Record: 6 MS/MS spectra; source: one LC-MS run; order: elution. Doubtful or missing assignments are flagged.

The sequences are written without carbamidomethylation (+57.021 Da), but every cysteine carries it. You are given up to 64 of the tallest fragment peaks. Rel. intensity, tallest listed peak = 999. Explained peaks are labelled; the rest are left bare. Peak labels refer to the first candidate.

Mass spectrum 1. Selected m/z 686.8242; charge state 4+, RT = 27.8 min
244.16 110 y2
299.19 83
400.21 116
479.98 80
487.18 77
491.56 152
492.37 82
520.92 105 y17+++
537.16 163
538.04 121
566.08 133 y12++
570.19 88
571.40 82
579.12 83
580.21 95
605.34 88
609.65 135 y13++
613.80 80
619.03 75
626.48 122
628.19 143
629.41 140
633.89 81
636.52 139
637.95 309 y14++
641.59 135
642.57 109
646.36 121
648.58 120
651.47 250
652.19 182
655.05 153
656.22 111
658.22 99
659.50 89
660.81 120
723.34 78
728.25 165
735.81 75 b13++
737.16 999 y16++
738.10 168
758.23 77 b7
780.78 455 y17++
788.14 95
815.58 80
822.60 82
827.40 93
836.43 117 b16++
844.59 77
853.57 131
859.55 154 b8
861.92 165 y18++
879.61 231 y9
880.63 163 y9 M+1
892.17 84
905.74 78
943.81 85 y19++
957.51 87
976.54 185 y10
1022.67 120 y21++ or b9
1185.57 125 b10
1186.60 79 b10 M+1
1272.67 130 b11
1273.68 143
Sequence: VDKN[+0.9840]NEGTYYSPTGSGPPPSGSHVAPK
Probability: 0.45
Next best: VDKNN[+0.9840]EGTYYSPTGSGPPPSGSHVAPK 0.45
Positional isomers that this scan does not fully resolve.

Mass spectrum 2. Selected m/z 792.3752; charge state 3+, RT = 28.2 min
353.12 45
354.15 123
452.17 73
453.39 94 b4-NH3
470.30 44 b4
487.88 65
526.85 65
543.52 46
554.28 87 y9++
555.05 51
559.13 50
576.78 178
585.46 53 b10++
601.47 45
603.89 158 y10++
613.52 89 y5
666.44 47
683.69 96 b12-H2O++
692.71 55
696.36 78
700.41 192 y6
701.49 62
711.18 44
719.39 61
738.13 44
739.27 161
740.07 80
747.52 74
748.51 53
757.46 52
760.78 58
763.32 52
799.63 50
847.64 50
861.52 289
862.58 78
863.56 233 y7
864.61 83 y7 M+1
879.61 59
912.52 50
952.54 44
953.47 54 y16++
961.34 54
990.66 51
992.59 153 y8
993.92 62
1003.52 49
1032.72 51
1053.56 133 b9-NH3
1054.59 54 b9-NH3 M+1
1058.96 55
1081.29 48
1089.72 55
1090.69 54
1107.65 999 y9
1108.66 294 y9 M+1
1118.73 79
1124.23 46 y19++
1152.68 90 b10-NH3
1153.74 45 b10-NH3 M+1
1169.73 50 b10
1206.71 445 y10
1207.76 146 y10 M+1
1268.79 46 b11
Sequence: QNQVKDNENVVN[+0.9840]EYSSHLEK
Probability: 0.90
Theoretical neutral mass: 2374.1037 Da
Order taken from the database: N2-V4, K5-V10, S16-K20

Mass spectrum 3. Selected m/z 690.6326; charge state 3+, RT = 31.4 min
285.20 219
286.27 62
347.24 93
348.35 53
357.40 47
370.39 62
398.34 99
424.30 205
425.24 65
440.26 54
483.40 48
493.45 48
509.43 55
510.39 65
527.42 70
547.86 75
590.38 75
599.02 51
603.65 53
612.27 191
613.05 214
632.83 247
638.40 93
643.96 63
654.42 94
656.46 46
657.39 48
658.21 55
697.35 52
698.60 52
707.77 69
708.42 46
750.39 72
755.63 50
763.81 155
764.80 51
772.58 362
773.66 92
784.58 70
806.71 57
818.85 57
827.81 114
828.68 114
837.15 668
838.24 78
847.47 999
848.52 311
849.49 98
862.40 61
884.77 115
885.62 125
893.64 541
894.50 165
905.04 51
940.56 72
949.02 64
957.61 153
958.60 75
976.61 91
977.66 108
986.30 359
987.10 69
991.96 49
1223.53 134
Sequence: not identified

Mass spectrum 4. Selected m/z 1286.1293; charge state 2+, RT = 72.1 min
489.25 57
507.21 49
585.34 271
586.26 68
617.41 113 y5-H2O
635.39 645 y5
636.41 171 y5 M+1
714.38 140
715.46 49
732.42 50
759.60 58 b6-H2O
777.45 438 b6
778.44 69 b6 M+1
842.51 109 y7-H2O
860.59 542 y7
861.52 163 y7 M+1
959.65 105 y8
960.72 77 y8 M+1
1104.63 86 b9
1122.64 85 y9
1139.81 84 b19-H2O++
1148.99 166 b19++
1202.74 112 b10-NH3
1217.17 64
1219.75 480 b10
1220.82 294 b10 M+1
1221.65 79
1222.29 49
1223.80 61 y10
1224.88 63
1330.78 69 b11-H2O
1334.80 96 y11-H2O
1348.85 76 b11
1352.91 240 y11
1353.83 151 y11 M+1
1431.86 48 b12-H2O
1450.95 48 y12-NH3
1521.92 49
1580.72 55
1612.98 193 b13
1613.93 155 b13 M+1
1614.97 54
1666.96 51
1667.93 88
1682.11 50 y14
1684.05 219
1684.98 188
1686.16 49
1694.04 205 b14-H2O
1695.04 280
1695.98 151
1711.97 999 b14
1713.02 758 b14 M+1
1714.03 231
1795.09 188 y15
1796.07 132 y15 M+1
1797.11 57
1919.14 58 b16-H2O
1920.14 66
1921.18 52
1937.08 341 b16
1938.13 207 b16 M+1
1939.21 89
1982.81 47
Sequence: R[+14.0157]PCFSDLTLDETYVPKPFDEK
Probability: 0.45
Next best: RPCFSD[+14.0157]LTLDETYVPKPFDEK 0.40
Positional isomers that this scan does not fully resolve.

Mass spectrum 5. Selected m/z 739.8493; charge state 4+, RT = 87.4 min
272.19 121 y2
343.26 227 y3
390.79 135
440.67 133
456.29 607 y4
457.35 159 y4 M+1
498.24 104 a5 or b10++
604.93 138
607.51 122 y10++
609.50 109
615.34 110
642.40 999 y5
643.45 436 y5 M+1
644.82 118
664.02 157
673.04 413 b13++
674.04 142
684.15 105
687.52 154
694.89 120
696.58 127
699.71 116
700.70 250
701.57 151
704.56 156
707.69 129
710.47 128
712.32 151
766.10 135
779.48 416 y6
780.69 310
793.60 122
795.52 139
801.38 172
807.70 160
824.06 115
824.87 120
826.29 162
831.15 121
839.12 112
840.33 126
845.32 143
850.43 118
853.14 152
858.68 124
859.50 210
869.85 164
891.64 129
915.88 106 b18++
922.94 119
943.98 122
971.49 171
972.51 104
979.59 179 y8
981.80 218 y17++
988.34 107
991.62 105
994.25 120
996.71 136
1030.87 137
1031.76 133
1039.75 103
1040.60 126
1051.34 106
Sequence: TALDSPSGIDFSDITANSFTVHWIAPR + a calcium ion in place of two protons (+37.947 Da) (site open)
Probability: 0.40

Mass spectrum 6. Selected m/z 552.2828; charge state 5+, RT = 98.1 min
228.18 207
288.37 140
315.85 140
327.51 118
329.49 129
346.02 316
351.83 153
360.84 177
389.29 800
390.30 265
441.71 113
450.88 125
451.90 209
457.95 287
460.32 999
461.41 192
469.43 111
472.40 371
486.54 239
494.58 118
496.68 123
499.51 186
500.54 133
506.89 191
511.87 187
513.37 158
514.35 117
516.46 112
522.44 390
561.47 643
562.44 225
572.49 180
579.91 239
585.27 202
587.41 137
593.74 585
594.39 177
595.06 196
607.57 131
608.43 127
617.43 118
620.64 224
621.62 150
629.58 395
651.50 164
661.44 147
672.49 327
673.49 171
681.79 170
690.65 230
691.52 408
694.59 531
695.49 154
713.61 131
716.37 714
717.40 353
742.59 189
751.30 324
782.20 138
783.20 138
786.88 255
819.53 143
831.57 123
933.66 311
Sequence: not identified

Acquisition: This sample is of Ovis aries origin. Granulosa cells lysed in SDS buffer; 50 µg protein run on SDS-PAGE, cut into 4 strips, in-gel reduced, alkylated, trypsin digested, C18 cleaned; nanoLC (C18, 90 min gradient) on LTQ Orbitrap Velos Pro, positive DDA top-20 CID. Sample details: strain: Ile-de-France; material: granulosa cells from preovulatory follicles; fraction: gel band 1. Protease for the digest: trypsin. Note that the instrument was LTQ Orbitrap Velos. Expect fragment mass errors of up to 0.5 m/z.